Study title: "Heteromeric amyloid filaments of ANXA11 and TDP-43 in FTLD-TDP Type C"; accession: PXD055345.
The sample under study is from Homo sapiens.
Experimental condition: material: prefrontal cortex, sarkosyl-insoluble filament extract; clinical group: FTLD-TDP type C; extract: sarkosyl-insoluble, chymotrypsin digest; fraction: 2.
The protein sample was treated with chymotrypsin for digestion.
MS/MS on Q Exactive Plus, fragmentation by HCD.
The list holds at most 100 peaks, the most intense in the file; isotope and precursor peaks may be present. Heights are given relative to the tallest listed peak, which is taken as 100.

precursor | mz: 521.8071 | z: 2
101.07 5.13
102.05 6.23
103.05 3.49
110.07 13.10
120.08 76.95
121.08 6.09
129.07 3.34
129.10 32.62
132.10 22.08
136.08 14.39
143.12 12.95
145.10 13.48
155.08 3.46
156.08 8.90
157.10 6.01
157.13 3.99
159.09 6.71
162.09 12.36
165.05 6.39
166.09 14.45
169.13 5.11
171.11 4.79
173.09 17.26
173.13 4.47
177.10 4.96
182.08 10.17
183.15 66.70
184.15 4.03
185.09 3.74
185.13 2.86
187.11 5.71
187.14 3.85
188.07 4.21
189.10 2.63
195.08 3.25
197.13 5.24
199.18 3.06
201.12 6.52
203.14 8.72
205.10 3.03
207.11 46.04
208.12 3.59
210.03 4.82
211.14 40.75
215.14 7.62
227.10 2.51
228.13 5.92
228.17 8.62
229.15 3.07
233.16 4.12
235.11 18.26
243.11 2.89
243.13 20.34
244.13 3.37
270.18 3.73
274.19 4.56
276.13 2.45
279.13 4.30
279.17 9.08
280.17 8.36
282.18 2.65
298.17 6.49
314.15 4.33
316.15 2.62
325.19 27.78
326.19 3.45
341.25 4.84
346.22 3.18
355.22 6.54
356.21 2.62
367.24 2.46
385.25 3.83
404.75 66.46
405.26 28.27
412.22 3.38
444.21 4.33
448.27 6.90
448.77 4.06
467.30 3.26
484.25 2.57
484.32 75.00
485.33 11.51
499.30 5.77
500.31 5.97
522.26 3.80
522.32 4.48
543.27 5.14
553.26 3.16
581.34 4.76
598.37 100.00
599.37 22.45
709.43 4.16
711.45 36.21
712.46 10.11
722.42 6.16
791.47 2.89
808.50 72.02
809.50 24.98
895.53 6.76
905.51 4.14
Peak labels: y2+ +RV (274.19), y4+ +PI (484.32), y5+ +N (598.37), y6+ +L (711.45), y7+ +P (808.50), y7++ (404.75), y8+ +S (895.53), y8++ (448.27), b2+ +FS (235.11), y4-NH3+ (467.30), y5-NH3+ (581.34), y7-NH3+ (791.47), b3-H2O+ (314.15), a2+ (207.11), SP-CO internal (157.10), PL-CO internal (183.15), SP internal (185.09), PL internal (211.14), LN internal (228.13), PLN internal (325.19), SPLN internal (412.22), immonium F (120.08), immonium F iso1 (121.08), PL-CO internal iso1 (184.15), a2+ iso1 (208.12), PLN internal iso1 (326.19), y7++ iso1 (405.26), y8++ iso1 (448.77), y4+ iso1 (485.33), y5+ iso1 (599.37), y6+ iso1 (712.46), y7+ iso1 (809.50)
Proposed sequence: FSPLNPIRV [high, 99%]
Modified residues: none
Elemental formula: C49H79N13O12
Theoretical neutral mass: 1041.5971 Da
Precursor mass error: +2.4 ppm
Explained intensity: 64%
Bond coverage: 6 of 8
Source protein: Heterogeneous nuclear ribonucleoprotein H3 (HNRNPH3, P31942)
Protein positions: 215-223
Species: Homo sapiens
Peptide ends: one end was not made by the enzyme
Residues whose order the peaks leave open: P6-I7, R8-V9